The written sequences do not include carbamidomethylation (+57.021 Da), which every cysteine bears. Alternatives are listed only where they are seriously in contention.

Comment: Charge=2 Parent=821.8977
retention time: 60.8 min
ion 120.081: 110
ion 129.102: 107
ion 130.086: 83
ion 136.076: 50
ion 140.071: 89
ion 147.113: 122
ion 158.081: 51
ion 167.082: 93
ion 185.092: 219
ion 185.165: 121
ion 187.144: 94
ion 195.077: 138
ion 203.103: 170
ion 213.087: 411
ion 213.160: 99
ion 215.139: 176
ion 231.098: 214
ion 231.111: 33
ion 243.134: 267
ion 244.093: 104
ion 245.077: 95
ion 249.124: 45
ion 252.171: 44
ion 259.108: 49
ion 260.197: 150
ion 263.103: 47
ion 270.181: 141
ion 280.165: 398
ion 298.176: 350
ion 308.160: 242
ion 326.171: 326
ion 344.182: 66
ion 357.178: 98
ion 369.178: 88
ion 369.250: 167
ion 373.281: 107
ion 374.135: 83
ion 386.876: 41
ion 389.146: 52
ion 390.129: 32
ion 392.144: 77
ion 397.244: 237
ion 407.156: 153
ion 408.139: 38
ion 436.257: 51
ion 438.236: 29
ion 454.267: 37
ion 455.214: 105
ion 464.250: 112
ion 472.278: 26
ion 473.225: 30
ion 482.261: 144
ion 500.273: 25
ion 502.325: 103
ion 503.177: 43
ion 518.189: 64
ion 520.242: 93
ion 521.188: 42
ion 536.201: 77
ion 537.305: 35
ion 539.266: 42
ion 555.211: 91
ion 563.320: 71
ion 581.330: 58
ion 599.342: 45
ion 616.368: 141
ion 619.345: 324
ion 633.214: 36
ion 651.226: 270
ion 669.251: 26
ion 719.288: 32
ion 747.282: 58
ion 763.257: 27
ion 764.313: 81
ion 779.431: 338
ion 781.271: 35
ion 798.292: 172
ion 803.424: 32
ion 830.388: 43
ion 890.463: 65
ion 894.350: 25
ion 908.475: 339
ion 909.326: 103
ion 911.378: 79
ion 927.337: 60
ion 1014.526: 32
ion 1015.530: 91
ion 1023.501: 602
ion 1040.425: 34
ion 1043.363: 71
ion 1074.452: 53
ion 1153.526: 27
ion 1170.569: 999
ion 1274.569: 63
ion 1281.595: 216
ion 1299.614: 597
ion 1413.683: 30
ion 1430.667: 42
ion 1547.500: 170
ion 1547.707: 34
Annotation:
| m/z | ion |
|---|---|
| 120.081 | F immonium |
| 129.102 | y1-H2O |
| 130.086 | y1-NH3 |
| 136.076 | Y immonium |
| 147.113 | y1 |
| 187.144 | int. TI-CO |
| 203.103 | a2 |
| 213.087 | b2-H2O |
| 215.139 | int. TI |
| 231.098 | b2 |
| 243.134 | int. IE |
| 244.093 | int. NE |
| 245.077 | int. DE |
| 260.197 | y2 |
| 263.103 | int. FD |
| 326.171 | b3-H2O |
| 344.182 | b3 |
| 357.178 | int. NEI |
| 373.281 | y3 |
| 374.135 | int. EFD-H2O |
| 389.146 | int. EYN-H2O |
| 390.129 | int. DEY-H2O |
| 392.144 | int. EFD |
| 407.156 | int. EYN |
| 408.139 | int. DEY |
| 455.214 | b4-H2O |
| 473.225 | b4 |
| 502.325 | y4 |
| 520.242 | int. YNEI |
| 521.188 | int. EFDE |
| 536.201 | int. EYNE |
| 555.211 | int. FDEY |
| 599.342 | y5-NH3 |
| 616.368 | y5 |
| 779.431 | y6 |
| 890.463 | y7-H2O |
| 908.475 | y7 |
| 1023.501 | y8 |
| 1170.569 | y9 |
| 1281.595 | y10-H2O |
| 1299.614 | y10 |
Best match: ETIEFDEYNEIIK
Est. probability: 99%
Mods: none | Matched intensity: 57% | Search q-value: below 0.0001 | Protein: ATP-dependent zinc metalloprotease FtsH (ftsH, A0A0B7GPU4) | Order not shown by the fragments: E1-T2
Probably mixed in: IVGVSLDEYQFMNK, 2+, precursor 821.91. Ions: b2 213.160, b3 270.181, b4 369.250, y4 539.266, y6 830.388, y8 1074.452, y10 1274.569, y12 1430.667

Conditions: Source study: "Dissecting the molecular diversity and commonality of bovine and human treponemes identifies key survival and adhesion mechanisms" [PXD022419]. The sample: organism: Treponema phagedenis; material: cell pellet. Peptides were produced with trypsin as the protease. Spectra from Q Exactive.